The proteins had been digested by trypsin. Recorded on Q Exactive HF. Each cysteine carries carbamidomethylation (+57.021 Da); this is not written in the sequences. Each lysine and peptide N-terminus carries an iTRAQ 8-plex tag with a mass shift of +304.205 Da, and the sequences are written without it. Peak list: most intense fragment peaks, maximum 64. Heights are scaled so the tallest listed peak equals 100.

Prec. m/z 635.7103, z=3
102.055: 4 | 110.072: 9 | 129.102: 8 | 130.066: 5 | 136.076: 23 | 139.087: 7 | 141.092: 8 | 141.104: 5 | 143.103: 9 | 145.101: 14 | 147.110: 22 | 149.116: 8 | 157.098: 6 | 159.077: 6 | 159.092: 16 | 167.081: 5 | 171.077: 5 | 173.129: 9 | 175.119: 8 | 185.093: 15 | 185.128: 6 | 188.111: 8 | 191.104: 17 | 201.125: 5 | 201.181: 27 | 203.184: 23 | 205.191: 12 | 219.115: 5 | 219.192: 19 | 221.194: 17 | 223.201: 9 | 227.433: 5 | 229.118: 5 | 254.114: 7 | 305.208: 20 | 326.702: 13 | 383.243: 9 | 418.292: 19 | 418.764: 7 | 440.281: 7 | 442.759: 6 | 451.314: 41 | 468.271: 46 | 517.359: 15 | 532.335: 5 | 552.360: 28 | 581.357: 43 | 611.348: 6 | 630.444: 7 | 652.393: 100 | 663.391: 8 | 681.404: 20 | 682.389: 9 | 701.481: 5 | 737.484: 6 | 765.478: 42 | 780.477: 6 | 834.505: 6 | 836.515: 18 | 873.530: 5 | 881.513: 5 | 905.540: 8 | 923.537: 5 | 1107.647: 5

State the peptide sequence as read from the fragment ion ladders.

From precursor m/z 635.7103 and charge 3+, the neutral mass comes to 1904.109 Da.

The y-ion series, read from the C-terminus, with a start of 19.018 (water plus a proton):
y1 451.314: +432.296 = K(+304.21)
y2 552.360: +101.046 = T
y3 681.404: +129.044 = E
y4 780.477: +99.073 = V
y5 881.513: +101.036 = T
How far from the last y ion to MH+? 1023.60 = a gap that this step does not resolve

Reading the b ions from the N-terminus, with a proton (1.007) as the start:
b1 468.271: +467.264 = Y with the terminal +304.21
b2 581.357: +113.086 = L/I
b3 652.393: +71.036 = A
b4 765.478: +113.085 = L/I
b5 836.515: +71.037 = A
b6 923.537: +87.022 = S

Given the precursor mass, the b ion at 923.537 and the y ion at 881.513 break bonds that are 101.07 apart: T

The matched sequence, YIAIASTTVETK, has a theoretical mass of 1904.108 Da. The steps do not tell L from I, so the letters chosen there are not shown by the ladders.

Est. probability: 0.99
Ion assignments:
- Imm-E, 102.055
- Imm-Y, 136.076
- internal AS, 159.077
- internal IA, 185.128
- internal VE, 229.118
- a1, 440.281
- y1, 451.314
- b1, 468.271
- y2, 552.360
- b2, 581.357
- b3, 652.393
- y3-H2O, 663.391
- y3, 681.404
- a4, 737.484
- b4, 765.478
- y4, 780.477
- b5, 836.515
- y5, 881.513
- b6-H2O, 905.540
- b6, 923.537
- b8-H2O, 1107.647